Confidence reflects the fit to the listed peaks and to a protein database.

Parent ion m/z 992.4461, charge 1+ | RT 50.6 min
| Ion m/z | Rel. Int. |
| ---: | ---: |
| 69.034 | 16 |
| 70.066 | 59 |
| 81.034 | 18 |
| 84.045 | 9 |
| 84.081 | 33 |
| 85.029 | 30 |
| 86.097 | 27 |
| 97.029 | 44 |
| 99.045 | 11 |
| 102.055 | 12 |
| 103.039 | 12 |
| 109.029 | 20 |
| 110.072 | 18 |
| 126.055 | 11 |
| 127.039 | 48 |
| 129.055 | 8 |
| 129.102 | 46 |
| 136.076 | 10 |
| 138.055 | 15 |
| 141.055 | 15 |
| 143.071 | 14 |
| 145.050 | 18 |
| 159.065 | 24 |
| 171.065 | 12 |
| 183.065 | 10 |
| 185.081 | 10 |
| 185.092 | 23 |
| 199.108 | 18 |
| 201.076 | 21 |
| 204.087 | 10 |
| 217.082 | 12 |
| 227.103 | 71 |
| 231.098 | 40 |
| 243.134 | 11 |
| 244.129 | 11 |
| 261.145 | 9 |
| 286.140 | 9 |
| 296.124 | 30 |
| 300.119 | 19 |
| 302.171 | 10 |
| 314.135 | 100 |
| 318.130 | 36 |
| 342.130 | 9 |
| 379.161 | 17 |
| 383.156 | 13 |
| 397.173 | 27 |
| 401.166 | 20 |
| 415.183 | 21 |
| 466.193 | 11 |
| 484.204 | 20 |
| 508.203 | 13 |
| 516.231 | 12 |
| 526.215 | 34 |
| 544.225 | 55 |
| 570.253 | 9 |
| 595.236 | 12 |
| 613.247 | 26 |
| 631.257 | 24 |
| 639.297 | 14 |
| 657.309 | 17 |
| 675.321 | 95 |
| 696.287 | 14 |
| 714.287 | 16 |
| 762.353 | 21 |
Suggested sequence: TESPESTEL 0.99
Modified residues: none
Intensity explained: 46%
Bond coverage: 6 of 8
Protein match: Nesprin-2 (SYNE2, Q8WXH0)
Protein's organism: Homo sapiens
Measured neutral mass: 991.439 Da
Marked peaks:
ion	m/z
internal ESP	314.14
y6	675.32
P immonium	70.07
b5	544.23
b2	231.10
b3	318.13
b5-H2O	526.22
internal ESP-H2O	296.12
b4-H2O	397.17
L/I immonium	86.10
b6-H2O	613.25
b6	631.26
y7	762.35
b4	415.18
internal SPES	401.17
y6-H2O	657.31
a5	516.23
E immonium	102.06
y2-H2O	243.13
E-H2O immonium	84.05
y2	261.15

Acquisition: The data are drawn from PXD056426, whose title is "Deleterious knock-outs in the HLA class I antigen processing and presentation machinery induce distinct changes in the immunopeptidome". The sample was taken from Homo sapiens. Data were acquired on peptides that had not been treated with a protease. The measurements used Q Exactive HF as the mass spectrometer and HCD for fragmentation.